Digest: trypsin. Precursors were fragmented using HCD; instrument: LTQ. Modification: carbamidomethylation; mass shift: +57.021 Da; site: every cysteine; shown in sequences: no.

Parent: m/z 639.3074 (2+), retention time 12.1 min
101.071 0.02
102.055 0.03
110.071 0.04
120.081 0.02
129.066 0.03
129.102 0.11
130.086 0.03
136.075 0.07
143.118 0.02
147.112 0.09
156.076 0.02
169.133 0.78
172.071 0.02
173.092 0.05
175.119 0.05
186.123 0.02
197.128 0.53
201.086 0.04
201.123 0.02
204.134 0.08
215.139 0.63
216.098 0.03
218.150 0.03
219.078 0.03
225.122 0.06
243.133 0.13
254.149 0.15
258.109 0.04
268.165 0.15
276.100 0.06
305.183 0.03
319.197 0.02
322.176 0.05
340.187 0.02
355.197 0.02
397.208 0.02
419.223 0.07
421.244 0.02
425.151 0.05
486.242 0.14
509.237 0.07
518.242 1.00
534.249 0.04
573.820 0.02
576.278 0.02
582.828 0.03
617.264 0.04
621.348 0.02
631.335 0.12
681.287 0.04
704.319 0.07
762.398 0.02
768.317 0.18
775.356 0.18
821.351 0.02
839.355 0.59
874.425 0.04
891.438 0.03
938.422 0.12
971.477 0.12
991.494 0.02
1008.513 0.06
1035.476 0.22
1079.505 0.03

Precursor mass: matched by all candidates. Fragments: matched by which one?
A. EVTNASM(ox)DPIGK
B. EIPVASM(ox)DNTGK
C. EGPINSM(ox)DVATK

B, EIPVASM(ox)DNTGK. The matched b and y ions number 2 for A, 13 for B and 3 for C.

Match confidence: 99%
Fragment matches:
a1	102.055
y1-H2O	129.102
y1-NH3	130.086
y1	147.112
internal PV-CO	169.133
y2-H2O	186.123
internal PV	197.128
y2	204.134
a2	215.139
internal NT	216.098
b2-H2O	225.122
b2	243.133
internal PVA	268.165
y3	305.183
b3-H2O	322.176
b3	340.187
internal PVAS	355.197
y4	419.223
b4-H2O	421.244
y10-CH4SO²⁺	486.242
y10-H2O²⁺	509.237
y10²⁺	518.242
y5	534.249
y6	681.287
y7-CH4SO	704.319
y7	768.317
y8-CH4SO	775.356
y8-H2O	821.351
y8	839.355
y9-CH4SO	874.425
y9	938.422
y10-CH4SO	971.477
y10	1035.476